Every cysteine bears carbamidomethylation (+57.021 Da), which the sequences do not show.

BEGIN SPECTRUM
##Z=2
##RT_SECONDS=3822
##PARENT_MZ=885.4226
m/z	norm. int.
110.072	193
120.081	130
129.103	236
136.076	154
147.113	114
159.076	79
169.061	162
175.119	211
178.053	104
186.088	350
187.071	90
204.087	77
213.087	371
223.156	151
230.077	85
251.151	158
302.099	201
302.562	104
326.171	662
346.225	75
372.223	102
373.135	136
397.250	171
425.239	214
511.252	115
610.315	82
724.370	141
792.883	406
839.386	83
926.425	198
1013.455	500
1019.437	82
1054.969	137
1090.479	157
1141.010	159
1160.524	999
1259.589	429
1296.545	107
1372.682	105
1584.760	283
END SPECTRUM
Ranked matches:
- GQPDLVFSSDEEYKR (99%)
Modifications: none | Molecular formula: C77H116N20O28 | Theoretical neutral mass: 1768.8268 Da | Mass error: +2.2 ppm | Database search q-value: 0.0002 | From protein: acetyl-CoA C-acetyltransferase (GEV33_013889, A0A8J6H6D4) | Organism: Tenebrio molitor | Observed mass: 1768.831 Da | Order not fixed by the main ion series: G1-Q2, P3-D4, E11-K14
Matched peaks: y1 at 175.119 | y5 at 724.370 | y6 at 839.386 | y7 at 926.425 | y8 at 1013.455 | y9 at 1160.524 | y10 at 1259.589 | y11 at 1372.682 | y13 at 1584.760 | y13 2+ at 792.883 | b2 at 186.088 | b5 at 511.252 | b6 at 610.315 | b2-NH3 at 169.061 | int PD at 213.087 | int PDL at 326.171 | int PDLV at 425.239 | imm F at 120.081 | imm Y at 136.076

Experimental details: The sample material stems from Tenebrio molitor. Sample conditions: material: ovary; time: 1 days post-eclosion. The digesting enzyme was trypsin. Acquisition details: instrument Q Exactive HF, fragmentation HCD.